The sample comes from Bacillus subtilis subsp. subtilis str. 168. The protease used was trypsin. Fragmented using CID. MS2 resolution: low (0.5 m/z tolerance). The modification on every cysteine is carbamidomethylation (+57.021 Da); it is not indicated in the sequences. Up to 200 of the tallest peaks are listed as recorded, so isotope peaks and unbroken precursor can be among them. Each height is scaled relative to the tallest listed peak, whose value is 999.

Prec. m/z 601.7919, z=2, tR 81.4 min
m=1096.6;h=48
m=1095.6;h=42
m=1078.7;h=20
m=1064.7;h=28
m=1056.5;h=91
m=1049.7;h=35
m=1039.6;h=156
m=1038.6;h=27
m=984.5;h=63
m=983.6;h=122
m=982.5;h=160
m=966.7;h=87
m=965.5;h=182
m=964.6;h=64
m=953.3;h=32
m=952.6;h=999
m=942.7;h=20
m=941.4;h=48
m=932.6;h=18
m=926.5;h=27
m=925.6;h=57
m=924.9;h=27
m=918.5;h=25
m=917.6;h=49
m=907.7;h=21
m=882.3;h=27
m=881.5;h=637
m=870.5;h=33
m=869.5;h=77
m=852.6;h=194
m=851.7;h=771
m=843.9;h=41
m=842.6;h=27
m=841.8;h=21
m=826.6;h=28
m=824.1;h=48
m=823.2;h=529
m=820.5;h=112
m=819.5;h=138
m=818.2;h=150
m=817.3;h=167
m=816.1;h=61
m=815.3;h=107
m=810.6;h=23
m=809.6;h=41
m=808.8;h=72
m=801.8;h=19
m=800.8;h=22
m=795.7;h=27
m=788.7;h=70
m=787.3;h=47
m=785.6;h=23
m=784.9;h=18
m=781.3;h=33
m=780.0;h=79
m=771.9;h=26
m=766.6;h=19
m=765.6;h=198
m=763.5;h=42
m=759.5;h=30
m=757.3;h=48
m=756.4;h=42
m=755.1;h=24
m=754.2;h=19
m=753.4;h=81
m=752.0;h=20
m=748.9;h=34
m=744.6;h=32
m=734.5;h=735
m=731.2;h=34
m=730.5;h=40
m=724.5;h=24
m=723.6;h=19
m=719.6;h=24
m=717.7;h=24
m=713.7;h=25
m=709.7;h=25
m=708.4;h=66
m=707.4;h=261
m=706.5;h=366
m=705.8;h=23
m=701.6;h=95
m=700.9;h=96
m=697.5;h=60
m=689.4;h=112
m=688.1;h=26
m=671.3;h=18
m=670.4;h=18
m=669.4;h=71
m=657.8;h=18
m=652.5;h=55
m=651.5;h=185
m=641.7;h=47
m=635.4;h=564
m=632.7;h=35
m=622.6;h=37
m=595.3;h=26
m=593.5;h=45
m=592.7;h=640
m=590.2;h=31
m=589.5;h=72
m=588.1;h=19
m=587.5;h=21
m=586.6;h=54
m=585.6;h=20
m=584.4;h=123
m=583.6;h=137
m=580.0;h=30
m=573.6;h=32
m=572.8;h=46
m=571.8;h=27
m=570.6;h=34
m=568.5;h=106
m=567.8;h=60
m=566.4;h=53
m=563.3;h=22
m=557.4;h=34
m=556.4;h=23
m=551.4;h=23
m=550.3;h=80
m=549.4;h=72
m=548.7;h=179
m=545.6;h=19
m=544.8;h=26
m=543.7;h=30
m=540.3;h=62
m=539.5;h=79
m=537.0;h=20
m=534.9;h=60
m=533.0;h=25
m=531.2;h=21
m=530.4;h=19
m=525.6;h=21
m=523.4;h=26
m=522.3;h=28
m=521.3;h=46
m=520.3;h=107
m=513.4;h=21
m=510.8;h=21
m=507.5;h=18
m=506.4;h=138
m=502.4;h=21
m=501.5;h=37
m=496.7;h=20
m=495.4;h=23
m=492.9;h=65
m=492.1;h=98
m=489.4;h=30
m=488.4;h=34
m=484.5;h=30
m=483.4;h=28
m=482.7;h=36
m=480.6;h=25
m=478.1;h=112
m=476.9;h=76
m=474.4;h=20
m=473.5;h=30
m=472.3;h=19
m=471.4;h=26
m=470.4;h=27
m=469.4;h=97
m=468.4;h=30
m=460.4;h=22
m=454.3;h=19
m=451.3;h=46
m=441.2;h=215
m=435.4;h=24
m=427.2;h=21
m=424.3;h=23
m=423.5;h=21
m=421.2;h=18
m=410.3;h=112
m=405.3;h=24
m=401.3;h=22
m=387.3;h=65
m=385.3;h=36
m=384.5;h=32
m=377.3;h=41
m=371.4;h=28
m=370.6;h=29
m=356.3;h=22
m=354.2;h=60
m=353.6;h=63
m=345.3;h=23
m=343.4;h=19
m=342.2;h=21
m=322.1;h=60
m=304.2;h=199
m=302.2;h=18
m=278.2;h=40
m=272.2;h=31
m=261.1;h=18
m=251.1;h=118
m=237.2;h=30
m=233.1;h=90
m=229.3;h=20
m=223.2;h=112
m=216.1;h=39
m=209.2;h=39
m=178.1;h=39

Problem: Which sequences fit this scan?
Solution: YSAFVEEVMK
Probability: 0.99
Not ruled out: n/a

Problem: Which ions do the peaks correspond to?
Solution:
* 278.2 = y2
* 377.3 = y3
* 506.4 = y4
* 635.4 = y5
* 734.5 = y6
* 881.5 = y7
* 952.6 = y8
* 1039.6 = y9
* 520.3 = y9^2
* 251.1 = b2
* 469.4 = b4
* 568.5 = b5
* 697.5 = b6
* 925.6 = b8
* 1056.5 = b9
* 233.1 = b2-H2O
* 304.2 = b3-H2O
* 451.3 = b4-H2O
* 550.3 = b5-H2O
* 1038.6 = b9-H2O
* 223.2 = a2
* 441.2 = a4 or y7^2
* 592.7 = p-H2O^2
* 470.4 = b4+i
* 507.5 = y4+i
* 551.4 = b5-H2O+i
* 926.5 = b8+i

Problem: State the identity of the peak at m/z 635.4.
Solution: At m/z 635.4 the ion is y5, which denotes the last 5 residues (EEVMK), charge 1+.

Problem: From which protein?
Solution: Penicillin-binding protein 1A/1B (ponA, P39793), residues 297 to 306.